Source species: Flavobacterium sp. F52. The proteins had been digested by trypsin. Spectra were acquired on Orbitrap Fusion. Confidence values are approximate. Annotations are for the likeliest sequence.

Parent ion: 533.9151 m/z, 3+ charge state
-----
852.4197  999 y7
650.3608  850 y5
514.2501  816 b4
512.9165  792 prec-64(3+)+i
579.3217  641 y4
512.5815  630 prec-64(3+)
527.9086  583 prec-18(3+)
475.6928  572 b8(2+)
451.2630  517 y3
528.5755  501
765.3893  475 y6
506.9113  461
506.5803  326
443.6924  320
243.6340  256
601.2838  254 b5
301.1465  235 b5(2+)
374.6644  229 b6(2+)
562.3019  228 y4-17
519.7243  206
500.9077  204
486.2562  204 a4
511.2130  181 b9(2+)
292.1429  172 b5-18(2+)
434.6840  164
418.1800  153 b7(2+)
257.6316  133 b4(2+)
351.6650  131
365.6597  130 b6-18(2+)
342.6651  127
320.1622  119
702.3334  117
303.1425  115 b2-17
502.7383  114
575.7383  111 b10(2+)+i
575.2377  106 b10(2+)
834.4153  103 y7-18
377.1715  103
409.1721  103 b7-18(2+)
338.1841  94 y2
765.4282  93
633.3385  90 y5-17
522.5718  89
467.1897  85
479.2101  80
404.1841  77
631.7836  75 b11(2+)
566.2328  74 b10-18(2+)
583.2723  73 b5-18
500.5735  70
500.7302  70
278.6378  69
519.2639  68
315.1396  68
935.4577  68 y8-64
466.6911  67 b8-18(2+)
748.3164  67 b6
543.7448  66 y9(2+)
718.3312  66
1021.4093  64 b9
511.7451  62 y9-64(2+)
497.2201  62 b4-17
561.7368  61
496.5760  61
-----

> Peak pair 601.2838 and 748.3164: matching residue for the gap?
A gap of 147.0326 fits methionine (M) with oxidation, residue mass 147.0354.

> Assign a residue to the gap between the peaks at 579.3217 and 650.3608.
The distance between the peaks is 71.0391, which fits the residue mass of alanine (A), 71.0371.

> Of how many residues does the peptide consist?
Number of residues: 13.

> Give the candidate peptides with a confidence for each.
YRGHSM[Oxidation]SDAQLYR (secure, 99%)

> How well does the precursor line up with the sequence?
Expected m/z 533.9159; deviation -1.6 ppm.

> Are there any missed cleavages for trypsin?
1 altogether: after R2.

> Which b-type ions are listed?
b4, b5, b6, b7, b8, b9, b10 and b11.

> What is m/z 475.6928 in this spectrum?
The peak at m/z 475.6928 belongs to b8(2+), i.e. the first 8 residues (YRGHSMSD), charge 2+.